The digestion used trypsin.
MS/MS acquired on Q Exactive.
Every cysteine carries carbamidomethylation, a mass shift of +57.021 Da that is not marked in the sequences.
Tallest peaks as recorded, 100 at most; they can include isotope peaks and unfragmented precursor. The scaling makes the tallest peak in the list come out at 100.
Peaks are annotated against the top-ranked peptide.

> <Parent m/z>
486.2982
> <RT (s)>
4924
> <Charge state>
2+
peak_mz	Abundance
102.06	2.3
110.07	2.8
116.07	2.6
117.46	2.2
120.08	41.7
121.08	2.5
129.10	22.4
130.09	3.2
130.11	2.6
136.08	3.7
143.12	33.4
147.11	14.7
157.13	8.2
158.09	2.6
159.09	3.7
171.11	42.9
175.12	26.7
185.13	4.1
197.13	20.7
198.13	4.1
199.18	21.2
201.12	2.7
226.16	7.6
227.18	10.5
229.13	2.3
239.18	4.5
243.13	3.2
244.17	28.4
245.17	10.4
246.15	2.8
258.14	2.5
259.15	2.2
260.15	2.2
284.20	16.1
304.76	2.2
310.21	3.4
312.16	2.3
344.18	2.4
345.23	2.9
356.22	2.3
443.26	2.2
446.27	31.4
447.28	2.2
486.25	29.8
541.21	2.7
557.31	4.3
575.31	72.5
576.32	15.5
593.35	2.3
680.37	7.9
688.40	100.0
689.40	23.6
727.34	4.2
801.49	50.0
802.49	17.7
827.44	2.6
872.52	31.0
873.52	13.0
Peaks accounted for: [(175.12, "y1 +R"), (246.15, "y2 +A"), (345.23, "y3 +V"), (446.27, "y4 +T"), (575.31, "y5 +E"), (688.40, "y6 +L"), (801.49, "y7 +I"), (872.52, "y8 +A"), (171.11, "b2 +VA"), (284.20, "b3 +I"), (158.09, "y1-NH3"), (229.13, "y2-NH3"), (557.31, "y5-H2O"), (143.12, "a2"), (157.13, "int AI-CO"), (185.13, "int AI"), (199.18, "int IL-CO"), (201.12, "int TV"), (227.18, "int IL"), (243.13, "int LE"), (344.18, "int LET"), (356.22, "int ILE"), (102.06, "imm E"), (447.28, "y4 isotope"), (576.32, "y5 isotope"), (689.40, "y6 isotope"), (802.49, "y7 isotope"), (873.52, "y8 isotope")]
Interpretation: VAILETVAR
Estimated confidence: 99%
Mass error: +0.7 ppm
Bonds covered: 8 of 8
Precursor neutral mass: 970.582 Da